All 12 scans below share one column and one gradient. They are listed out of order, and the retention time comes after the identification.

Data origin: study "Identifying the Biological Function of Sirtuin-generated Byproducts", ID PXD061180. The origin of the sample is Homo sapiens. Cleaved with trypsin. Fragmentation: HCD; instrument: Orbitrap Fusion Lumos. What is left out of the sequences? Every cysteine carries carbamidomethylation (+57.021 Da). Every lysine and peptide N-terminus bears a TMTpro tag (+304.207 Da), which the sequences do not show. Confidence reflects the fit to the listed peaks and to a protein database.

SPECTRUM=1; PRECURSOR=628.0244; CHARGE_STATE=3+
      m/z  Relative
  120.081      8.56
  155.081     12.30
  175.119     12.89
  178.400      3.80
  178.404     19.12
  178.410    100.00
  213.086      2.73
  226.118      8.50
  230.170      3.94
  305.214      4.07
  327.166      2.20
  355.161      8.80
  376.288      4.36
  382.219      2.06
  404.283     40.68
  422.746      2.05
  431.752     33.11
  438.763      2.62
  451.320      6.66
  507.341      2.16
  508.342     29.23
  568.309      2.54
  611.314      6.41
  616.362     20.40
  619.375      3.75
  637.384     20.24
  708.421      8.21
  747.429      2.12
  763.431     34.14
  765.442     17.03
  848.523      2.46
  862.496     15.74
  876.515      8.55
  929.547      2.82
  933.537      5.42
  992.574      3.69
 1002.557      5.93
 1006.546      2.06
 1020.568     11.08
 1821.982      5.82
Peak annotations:
404.283,b1
763.431,b4
431.752,y6++
508.342,y2
616.362,b3
637.384,y3
765.442,y5
862.496,y6
155.081,int. PG
1020.568,b7
355.161,int. PGAE
120.081,imm. F
876.515,b5
226.118,int. PGA
708.421,y4
451.320,y1
1002.557,b7-H2O
933.537,b6
376.288,a1
305.214,tag ion
619.375,y3-H2O
992.574,a7
213.086,int. PD
848.523,a5
747.429,y5-H2O
1006.546,y8
422.746,y6-H2O++
Shortlist:
- VPDFLGSPGAEGK, probability 99%
Retention time: 63.6 min

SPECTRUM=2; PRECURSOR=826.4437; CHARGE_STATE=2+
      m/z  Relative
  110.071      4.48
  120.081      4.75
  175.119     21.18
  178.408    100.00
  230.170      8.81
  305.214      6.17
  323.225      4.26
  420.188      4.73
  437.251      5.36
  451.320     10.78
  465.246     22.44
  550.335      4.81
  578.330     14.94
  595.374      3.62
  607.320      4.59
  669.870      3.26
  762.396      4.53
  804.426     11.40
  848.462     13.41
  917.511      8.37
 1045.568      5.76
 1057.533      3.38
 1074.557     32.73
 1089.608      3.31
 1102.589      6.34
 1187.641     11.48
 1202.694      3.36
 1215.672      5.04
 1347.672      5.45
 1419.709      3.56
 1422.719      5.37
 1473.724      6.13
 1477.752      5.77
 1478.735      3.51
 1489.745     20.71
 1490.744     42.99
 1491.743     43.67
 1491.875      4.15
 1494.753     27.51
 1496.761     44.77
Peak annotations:
1074.557,y9
465.246,b1
175.119,y1
578.330,b2
848.462,y7
1187.641,y10
804.426,b4
917.511,b5
1102.589,b7
305.214,tag ion
1045.568,b6
437.251,a1
1215.672,b8
550.335,a2
120.081,imm. F
420.188,y3-NH3
607.320,y5
1057.533,y9-NH3
Shortlist:
- CLPEIQGIFDR, probability 99%
Retention time: 78.1 min

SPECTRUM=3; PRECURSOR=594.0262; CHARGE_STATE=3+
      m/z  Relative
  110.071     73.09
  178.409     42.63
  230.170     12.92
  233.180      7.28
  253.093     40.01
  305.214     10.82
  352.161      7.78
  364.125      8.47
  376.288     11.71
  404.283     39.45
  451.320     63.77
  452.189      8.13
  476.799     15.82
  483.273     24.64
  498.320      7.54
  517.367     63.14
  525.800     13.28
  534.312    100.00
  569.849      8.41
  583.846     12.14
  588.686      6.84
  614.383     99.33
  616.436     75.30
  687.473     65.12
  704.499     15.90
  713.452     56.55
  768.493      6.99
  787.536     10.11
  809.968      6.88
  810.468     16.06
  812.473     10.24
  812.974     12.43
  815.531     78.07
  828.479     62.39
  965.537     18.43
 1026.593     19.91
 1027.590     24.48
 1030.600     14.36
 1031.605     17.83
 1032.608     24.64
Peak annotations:
534.312,b7++
614.383,y2
815.531,b5
616.436,b3
110.071,imm. H
687.473,b4
451.320,y1
517.367,b2
828.479,y4
713.452,y3
253.093,int. HD
404.283,b1
483.273,y5++
965.537,y5
810.468,y4-H2O
476.799,b6++
525.800,b7-NH3++
583.846,b8++
376.288,a1
305.214,tag ion
787.536,a5
452.189,int. AQHD
352.161,int. HDV
Shortlist:
- VLVAQHDVYK, probability 99%
Retention time: 24.0 min

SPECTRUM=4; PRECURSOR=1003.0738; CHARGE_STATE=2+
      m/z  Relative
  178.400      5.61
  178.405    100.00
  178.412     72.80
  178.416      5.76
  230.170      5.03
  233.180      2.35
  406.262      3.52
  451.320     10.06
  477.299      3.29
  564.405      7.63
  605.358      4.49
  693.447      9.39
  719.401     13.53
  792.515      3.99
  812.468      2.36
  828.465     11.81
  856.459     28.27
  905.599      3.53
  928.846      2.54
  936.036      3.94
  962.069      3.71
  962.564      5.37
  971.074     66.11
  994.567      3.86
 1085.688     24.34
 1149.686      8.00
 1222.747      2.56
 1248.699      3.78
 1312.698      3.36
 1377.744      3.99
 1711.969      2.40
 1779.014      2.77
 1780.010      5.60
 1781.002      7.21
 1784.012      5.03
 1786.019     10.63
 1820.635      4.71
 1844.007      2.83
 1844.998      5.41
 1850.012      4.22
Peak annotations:
971.074,precursor-CH4SO++
856.459,b5
1085.688,y7-CH4SO
719.401,b4
828.465,a5
451.320,y1
693.447,y3
1149.686,y7
564.405,y2
605.358,b3
1377.744,b10-CH4SO
792.515,y4
994.567,precursor-NH3++
1248.699,b9-CH4SO
905.599,y5
406.262,b1
1312.698,b9
477.299,b2
1222.747,y8-CH4SO
Shortlist:
- TAQNHPM(+15.99)LVELK, probability 99%
Retention time: 23.7 min

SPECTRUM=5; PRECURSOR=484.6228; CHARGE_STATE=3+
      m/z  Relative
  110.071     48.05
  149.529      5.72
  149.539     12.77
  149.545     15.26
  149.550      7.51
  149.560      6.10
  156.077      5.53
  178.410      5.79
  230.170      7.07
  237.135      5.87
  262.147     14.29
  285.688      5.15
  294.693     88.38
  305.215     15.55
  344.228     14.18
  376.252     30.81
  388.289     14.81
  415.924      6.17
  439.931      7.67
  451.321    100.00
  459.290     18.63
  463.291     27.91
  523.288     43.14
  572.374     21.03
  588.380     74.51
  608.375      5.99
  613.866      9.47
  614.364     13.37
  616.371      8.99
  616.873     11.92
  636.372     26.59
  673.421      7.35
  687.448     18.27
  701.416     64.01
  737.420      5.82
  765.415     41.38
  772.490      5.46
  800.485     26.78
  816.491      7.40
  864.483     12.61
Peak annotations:
451.321,y1
294.693,y2++
588.380,y2
701.416,b4-CH4SO
110.071,imm. H
523.288,b2
765.415,b4
376.252,b1
463.291,precursor-CH4SO+++
800.485,b5-CH4SO
636.372,b3
572.374,b3-CH4SO
459.290,b2-CH4SO
687.448,y3
305.215,tag ion
344.228,y3++
864.483,b5
816.491,y4
608.375,a3
237.135,int. VH
737.420,a4
Shortlist:
- AM(+15.99)LEVHK, probability 99%
Retention time: 15.3 min

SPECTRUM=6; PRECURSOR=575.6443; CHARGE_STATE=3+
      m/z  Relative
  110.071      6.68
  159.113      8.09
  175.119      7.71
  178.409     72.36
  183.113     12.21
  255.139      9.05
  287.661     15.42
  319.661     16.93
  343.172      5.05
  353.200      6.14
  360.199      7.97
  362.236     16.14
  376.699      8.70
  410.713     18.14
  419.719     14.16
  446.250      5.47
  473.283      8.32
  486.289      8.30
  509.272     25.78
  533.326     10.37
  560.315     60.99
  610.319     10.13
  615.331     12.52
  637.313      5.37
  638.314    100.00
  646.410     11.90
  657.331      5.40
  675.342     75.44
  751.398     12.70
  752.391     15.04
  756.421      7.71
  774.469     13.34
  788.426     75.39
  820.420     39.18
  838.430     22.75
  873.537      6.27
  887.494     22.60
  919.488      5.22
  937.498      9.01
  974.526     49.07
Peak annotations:
638.314,b3
675.342,y6
788.426,y7
560.315,y5
974.526,y9
820.420,b5-H2O
509.272,b2
838.430,b5
887.494,y8
362.236,b1
751.398,b4
610.319,a3
937.498,b6
473.283,y4
360.199,y3
175.119,y1
657.331,y6-H2O
919.488,b6-H2O
343.172,y3-NH3
Shortlist:
- GM(+15.99)ELSVLDSLNAR, probability 99%
Retention time: 58.2 min

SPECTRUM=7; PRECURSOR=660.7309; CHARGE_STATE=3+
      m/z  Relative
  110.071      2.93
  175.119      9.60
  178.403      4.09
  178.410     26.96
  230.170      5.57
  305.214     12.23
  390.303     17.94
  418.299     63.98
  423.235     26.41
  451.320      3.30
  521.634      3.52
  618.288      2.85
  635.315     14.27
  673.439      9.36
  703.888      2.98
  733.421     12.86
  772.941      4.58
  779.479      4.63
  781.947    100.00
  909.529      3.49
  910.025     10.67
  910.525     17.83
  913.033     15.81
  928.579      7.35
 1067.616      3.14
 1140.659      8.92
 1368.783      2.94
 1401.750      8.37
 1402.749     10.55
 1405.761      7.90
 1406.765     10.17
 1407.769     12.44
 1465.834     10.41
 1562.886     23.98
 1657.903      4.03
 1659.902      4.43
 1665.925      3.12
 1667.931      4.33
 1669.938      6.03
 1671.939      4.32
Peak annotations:
781.947,y11++
418.299,b1
423.235,y3
1562.886,y11
390.303,a1
635.315,y5
733.421,y10++
305.214,tag ion
1465.834,y10
175.119,y1
673.439,b7++
928.579,int. PPTSLK
779.479,b9++
772.941,y11-H2O++
521.634,y11+++
1067.616,y6
1368.783,y9
618.288,y5-NH3
Shortlist:
- LPPTSLKPDTFR, probability 99%
Retention time: 49.9 min

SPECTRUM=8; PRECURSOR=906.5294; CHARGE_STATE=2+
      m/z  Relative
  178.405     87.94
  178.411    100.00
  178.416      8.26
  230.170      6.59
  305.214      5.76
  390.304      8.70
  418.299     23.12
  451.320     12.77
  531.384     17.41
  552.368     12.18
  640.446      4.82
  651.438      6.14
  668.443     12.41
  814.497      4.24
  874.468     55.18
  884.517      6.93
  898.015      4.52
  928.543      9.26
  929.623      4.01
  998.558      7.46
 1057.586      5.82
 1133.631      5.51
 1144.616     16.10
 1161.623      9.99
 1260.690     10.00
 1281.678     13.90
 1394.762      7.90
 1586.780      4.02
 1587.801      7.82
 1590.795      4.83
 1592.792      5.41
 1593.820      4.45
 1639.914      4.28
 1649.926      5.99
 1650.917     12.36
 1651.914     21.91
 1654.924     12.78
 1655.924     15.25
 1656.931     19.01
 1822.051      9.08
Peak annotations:
418.299,b1
531.384,b2
1144.616,y7
1281.678,y8
451.320,y1
668.443,b3
552.368,y2
1260.690,b8
1161.623,b7
928.543,y5
390.304,a1
1394.762,y9
998.558,b6
884.517,b5
651.438,y3
1057.586,y6
305.214,tag ion
1133.631,a7
640.446,a3
898.015,precursor-NH3++
814.497,y4
Shortlist:
- LLHSENYVTK, probability 99%
Retention time: 23.9 min

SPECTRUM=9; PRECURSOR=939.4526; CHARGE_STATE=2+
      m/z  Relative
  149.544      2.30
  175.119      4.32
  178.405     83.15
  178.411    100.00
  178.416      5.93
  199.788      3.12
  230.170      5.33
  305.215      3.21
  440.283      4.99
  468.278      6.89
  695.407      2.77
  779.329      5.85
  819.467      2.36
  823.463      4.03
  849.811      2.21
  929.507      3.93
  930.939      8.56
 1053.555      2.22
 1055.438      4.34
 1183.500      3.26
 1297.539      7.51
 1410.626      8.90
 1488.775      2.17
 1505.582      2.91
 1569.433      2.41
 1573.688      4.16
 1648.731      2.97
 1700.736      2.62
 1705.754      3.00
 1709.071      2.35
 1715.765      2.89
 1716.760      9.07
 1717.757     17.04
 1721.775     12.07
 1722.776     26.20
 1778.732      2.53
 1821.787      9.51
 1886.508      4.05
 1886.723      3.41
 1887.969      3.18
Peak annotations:
1410.626,y11
930.939,precursor-NH3++
1297.539,y10
468.278,b1
779.329,y6
440.283,a1
1055.438,y8
175.119,y1
1573.688,b10-NH3
823.463,b4
1183.500,y9
305.215,tag ion
695.407,b3
Shortlist:
- YLNQFENCCGLR, probability 99%
Retention time: 40.3 min

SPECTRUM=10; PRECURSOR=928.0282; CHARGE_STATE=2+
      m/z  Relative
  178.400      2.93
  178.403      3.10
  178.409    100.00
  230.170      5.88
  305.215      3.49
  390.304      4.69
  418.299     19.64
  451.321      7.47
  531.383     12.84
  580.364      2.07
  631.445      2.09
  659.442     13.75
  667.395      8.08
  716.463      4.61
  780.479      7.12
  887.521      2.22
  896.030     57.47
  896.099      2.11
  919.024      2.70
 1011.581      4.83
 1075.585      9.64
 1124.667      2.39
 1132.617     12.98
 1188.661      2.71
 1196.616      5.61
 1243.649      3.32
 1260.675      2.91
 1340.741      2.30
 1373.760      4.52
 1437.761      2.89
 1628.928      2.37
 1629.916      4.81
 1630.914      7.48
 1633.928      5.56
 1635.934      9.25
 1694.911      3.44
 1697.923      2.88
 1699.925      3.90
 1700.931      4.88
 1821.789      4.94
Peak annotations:
896.030,precursor-CH4SO++
418.299,b1
659.442,b3
1132.617,y8-CH4SO
531.383,b2
1075.585,b7
667.395,y3
451.321,y1
780.479,y4
1196.616,y8
1011.581,b7-CH4SO
390.304,a1
716.463,b4
1373.760,y10-CH4SO
305.215,tag ion
1260.675,y9-CH4SO
1437.761,y10
1188.661,b8
919.024,precursor-H2O++
1124.667,b8-CH4SO
1340.741,b10-CH4SO
631.445,a3
580.364,y2
Shortlist:
- LLQGPM(+15.99)DISEK, probability 99%
Retention time: 47.9 min

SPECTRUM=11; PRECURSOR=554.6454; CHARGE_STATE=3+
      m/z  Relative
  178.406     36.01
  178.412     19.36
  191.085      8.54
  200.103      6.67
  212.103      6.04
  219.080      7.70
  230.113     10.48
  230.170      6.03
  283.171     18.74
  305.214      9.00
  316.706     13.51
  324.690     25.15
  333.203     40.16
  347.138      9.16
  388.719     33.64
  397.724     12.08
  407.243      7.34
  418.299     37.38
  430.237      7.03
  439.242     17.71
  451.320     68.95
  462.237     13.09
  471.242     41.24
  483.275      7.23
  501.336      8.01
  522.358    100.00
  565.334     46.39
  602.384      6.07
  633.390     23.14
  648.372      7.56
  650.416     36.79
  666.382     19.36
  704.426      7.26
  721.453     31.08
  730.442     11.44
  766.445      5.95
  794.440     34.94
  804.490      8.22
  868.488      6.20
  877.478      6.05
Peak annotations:
522.358,y2
451.320,y1
565.334,b2
418.299,b1
650.416,y3
794.440,b4
721.453,y4
633.390,y3-NH3
666.382,b3
730.442,b4-CH4SO
230.113,int. TQ
347.138,int. QM(+15.99)A
305.214,tag ion
191.085,int. M(+15.99)A-CO
804.490,y5-CH4SO
501.336,b2-CH4SO
219.080,int. M(+15.99)A
648.372,b3-H2O
704.426,y4-NH3
200.103,int. AQ
868.488,y5
602.384,b3-CH4SO
877.478,b5-CH4SO
212.103,int. TQ-H2O
766.445,a4
Shortlist:
- LM(+15.99)TQM(+15.99)AQAK, probability 99%
Retention time: 13.3 min

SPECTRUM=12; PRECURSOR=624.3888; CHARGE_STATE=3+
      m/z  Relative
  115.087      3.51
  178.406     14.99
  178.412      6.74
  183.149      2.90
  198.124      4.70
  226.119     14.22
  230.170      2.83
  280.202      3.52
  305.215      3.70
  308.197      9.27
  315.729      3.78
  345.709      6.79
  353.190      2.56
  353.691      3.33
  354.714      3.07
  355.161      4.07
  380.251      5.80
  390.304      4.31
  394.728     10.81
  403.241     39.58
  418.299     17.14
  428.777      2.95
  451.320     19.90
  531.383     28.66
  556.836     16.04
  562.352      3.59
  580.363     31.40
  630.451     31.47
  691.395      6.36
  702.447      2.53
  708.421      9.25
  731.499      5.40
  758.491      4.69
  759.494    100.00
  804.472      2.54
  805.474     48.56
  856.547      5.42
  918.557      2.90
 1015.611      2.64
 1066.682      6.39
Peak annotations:
759.494,b4
805.474,y4
403.241,y4++
630.451,b3
580.363,y2
531.383,b2
451.320,y1
418.299,b1
556.836,y7++
226.119,int. PQ
394.728,y4-NH3++
308.197,int. PPL
708.421,y3
345.709,y3-H2O++
1066.682,b7
691.395,y3-NH3
856.547,b5
731.499,a4
198.124,int. PQ-CO
390.304,a1
355.161,int. PQE
305.215,tag ion
562.352,y2-H2O
354.714,y3++
918.557,y5
1015.611,y6
Shortlist:
- LIVEPPLPQEK, probability 99%
Retention time: 73.5 min